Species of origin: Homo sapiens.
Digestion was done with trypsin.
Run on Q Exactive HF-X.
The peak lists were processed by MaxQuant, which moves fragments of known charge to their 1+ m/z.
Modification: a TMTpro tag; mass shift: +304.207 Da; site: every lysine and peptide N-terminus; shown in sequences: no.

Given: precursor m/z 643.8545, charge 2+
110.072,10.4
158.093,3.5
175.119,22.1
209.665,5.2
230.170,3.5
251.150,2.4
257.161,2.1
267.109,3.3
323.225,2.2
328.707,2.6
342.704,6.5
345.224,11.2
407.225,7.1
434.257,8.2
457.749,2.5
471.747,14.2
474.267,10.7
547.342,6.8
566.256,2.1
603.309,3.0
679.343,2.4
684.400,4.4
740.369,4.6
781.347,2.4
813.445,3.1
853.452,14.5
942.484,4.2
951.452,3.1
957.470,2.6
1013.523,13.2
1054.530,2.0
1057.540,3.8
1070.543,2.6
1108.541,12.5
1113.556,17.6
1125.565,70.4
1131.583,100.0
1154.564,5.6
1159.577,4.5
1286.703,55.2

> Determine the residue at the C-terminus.
R, arginine.

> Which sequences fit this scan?
ELHEEAVR (0.99)

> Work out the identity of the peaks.
175.12 [y1 +R], 345.22 [y3 +AV], 474.27 [y4 +E], 603.31 [y5 +E], 740.37 [y6 +H], 853.45 [y7 +L], 434.26 [b1 +E], 547.34 [b2 +L], 684.40 [b3 +H], 813.45 [b4 +E], 407.23 [b4++], 942.48 [b5 +E], 471.75 [b5++], 1013.52 [b6 +A], 158.09 [y1-NH3], 257.16 [y2-NH3], 1286.70 [p], 110.07 [imm H]

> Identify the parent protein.
Dystrophin (DMD, P11532), residues 1353 to 1360.

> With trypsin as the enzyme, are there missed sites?
Missed cleavages: none.